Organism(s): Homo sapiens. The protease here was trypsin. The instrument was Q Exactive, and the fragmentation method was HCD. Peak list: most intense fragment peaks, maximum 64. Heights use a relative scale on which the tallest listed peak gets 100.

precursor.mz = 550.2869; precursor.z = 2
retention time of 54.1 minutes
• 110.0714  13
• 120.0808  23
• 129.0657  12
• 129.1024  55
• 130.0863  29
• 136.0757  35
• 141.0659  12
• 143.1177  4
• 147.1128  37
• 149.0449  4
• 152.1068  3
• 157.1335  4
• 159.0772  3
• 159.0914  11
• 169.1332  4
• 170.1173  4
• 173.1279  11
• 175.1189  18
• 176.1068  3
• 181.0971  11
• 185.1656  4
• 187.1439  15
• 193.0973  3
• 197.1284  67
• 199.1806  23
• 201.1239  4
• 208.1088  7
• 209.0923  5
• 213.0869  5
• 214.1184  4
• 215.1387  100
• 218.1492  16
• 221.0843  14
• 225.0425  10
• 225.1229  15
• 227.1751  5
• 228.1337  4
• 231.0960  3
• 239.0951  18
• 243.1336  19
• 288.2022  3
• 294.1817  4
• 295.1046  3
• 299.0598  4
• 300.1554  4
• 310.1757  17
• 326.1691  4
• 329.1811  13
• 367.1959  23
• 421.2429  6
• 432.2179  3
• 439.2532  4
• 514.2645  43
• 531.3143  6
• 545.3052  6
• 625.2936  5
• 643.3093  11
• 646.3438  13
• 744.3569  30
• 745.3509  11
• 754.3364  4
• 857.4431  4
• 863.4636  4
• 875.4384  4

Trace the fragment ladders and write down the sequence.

The neutral mass calculated from the precursor m/z 550.2869 and charge 2+ is 1098.559 Da.

y ladder, starting at 19.018 for water plus a proton, read from the C-terminus:
y1 147.1128: +128.0950 = K
y2 310.1757: +163.0629 = Y
y3 367.1959: +57.0202 = G
y4 514.2645: +147.0686 = F
y5 643.3093: +129.0448 = E
y6 744.3569: +101.0476 = T
y7 857.4431: +113.0862 = L/I
Remaining mass between the last y ion and MH+: 242.12 = a gap consistent with E + L/I, or K + N

Together the steps give {242.12}LTEFGYK, with each open stretch written as its mass. Read L as L or I.

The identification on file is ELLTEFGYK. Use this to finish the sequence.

EL weighs 242.127, for the gap of 242.12.
Peptide mass: 1098.560 Da (calculated).

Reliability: firm
Peak annotations: 215.1387 is a2; 129.1024 is y1-H2O; 514.2645 is y4; 147.1128 is y1; 136.0757 is Imm-Y; 744.3569 is y6; 130.0863 is y1-NH3; 199.1806 is int. LL-CO; 120.0808 is Imm-F; 367.1959 is y3; 243.1336 is b2; 310.1757 is y2; 225.1229 is b2-H2O; 643.3093 is y5; 625.2936 is y5-H2O; 213.0869 is int. TE-H2O; 227.1751 is int. LL; 857.4431 is y7; 439.2532 is b4-H2O; 231.0960 is int. TE